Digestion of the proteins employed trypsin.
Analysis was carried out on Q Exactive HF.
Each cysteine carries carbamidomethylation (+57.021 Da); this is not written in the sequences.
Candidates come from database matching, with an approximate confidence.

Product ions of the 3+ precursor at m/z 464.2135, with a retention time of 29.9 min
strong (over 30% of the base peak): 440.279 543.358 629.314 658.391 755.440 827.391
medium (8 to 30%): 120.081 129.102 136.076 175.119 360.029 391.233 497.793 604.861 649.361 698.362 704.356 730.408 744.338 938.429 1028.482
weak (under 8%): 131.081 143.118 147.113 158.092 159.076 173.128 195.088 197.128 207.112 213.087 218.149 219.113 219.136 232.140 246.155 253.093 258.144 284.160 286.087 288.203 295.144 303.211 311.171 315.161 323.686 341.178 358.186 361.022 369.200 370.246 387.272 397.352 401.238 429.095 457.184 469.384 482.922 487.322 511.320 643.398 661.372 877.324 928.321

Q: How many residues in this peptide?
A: Residues: 12.

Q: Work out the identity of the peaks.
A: y1+ +R = 175.119, y2+ +G = 232.140, y5+ +PNW = 629.314, y5++ = 315.161, y6+ +D = 744.338, y8+ +GH = 938.429, b2+ +SA = 159.076, y1-NH3+ = 158.092, a2+ = 131.081, internal-FGHD = 457.184, immonium F = 120.081

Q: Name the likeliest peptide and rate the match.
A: SAFFGHDPNWGR (confidence 98%)

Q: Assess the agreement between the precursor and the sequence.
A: Computed m/z 464.2144, giving -2.0 ppm error.

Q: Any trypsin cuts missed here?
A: None.

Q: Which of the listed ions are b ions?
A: b2.

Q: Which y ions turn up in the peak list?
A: y1, y2, y5, y6 and y8.